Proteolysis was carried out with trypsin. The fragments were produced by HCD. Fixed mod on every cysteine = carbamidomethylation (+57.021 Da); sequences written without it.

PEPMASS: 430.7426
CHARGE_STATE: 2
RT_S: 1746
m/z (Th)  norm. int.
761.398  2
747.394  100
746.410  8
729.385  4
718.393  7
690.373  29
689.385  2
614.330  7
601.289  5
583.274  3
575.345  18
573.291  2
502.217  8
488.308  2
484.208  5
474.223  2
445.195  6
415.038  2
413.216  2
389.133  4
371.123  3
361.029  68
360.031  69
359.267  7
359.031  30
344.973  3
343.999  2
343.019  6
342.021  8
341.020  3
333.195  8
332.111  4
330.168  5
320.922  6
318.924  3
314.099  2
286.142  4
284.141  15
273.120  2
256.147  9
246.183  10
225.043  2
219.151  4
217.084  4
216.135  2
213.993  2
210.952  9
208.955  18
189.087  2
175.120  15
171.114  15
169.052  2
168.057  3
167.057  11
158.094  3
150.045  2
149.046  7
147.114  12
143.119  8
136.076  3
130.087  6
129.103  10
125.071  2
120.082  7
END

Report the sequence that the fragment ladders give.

The neutral mass calculated from the precursor m/z 430.7426 and charge 2+ is 859.471 Da.

y ladder, read from the C-terminal end, beginning with water plus a proton (19.018):
y1 147.114: +128.096 = K
y2 246.183: +99.069 = V
y3 359.267: +113.084 = L/I
y4 488.308: +129.041 = maybe E
y5 575.345: +87.037 = S
y6 690.373: +115.028 = D
y7 747.394: +57.021 = G
What remains between the final y ion and the whole peptide (MH+)? 113.08 = L/I

The b series is read from the N-terminus and starts from a proton (1.007):
b2 171.114: +170.107 = tentatively A + V, or G + L/I, order unknown
b3 286.142: +115.028 = D
b5 502.217: +216.075 = tentatively D + T, or E + S, order unknown
From the final b ion to the full peptide (MH+, water subtracted): 340.25 = a stretch that the mass alone does not identify

From these steps alone: LGDS[129.041 Da]LVK. I and L are not distinguished.

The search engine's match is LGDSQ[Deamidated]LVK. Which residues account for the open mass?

Q[Deamidated] accounts for the 129.041 gap (calc. 129.043).
Whole peptide: calculated 859.465 Da, measured 859.471.

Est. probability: 99%
Annotated peaks: 147.114: y1 | 246.183: y2 | 359.267: y3 | 488.308: y4 | 575.345: y5 | 690.373: y6 | 747.394: y7 | 171.114: b2 | 286.142: b3 | 502.217: b5 | 129.103: y1-H2O | 130.087: y1-NH3 | 729.385: y7-H2O | 484.208: b5-H2O | 143.119: a2 | 474.223: a5 | 314.099: int DSQ[Deamidated]-H2O | 330.168: int SQ[Deamidated]L | 332.111: int DSQ[Deamidated] | 389.133: int GDSQ[Deamidated] | 445.195: int DSQ[Deamidated]L